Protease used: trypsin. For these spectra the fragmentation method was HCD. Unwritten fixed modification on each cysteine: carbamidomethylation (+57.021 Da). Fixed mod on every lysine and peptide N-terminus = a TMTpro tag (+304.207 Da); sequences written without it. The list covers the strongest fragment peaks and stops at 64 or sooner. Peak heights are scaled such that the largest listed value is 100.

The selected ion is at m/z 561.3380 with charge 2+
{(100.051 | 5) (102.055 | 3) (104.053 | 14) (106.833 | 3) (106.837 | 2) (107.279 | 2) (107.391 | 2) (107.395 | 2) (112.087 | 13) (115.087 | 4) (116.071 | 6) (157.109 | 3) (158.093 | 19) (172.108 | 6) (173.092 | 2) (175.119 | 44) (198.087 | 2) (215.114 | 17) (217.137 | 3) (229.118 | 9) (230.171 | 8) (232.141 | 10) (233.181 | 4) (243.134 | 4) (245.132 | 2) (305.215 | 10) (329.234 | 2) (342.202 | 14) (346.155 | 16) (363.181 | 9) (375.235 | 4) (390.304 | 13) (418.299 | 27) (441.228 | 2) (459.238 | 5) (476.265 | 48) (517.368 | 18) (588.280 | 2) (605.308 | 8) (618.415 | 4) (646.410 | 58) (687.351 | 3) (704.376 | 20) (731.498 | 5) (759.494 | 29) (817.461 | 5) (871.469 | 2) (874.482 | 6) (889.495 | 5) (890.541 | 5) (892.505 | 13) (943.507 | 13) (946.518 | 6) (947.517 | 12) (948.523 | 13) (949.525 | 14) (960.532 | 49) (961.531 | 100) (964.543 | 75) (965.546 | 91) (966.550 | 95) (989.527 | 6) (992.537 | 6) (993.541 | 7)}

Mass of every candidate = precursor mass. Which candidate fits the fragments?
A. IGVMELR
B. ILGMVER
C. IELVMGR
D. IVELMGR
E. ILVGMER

D
Match counts for b and y ions: 3 for A, 3 for B, 7 for C, 11 for D and 3 for E.

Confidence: 99%
Labelled peaks: E immonium (102.055), M immonium (104.053), R-NH3 immonium (112.087), y1-H2O (157.109), y1-NH3 (158.093), y1 (175.119), y2-NH3 (215.114), y2 (232.141), tag ion (305.215), internal-VEL (342.202), y3-NH3 (346.155), y3 (363.181), a1 (390.304), b1 (418.299), y4-NH3 (459.238), y4 (476.265), b2 (517.368), y5-NH3 (588.280), y5 (605.308), a3 (618.415), b3 (646.410), y6-NH3 (687.351), y6 (704.376), a4 (731.498), b4 (759.494), b5 (890.541)